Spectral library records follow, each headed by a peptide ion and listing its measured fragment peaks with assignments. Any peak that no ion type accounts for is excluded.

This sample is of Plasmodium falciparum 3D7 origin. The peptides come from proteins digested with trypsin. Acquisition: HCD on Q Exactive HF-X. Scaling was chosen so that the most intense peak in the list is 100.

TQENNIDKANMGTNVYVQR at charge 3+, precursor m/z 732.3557
175.120[27] (y1)
212.102[14] (b2-H2O)
230.114[96] (b2)
303.178[19] (y2)
315.166[9] (DKA internal)
340.123[7] (ENN-H2O internal)
358.135[11] (ENN internal)
359.154[14] (b3)
402.246[33] (y3)
473.196[8] (b4)
565.312[100] (y4)
570.215[7] (b5-NH3)
587.244[7] (b5)
664.379[37] (y5)
778.421[43] (y6)
879.471[28] (y7)
983.481[48] (y17^2)
1014.477[8] (b9)
1050.500[5] (y9-NH3)
1067.527[28] (y9)
1128.530[7] (b10)
1181.574[25] (y10)
1252.611[28] (y11)
Confidence: 0.99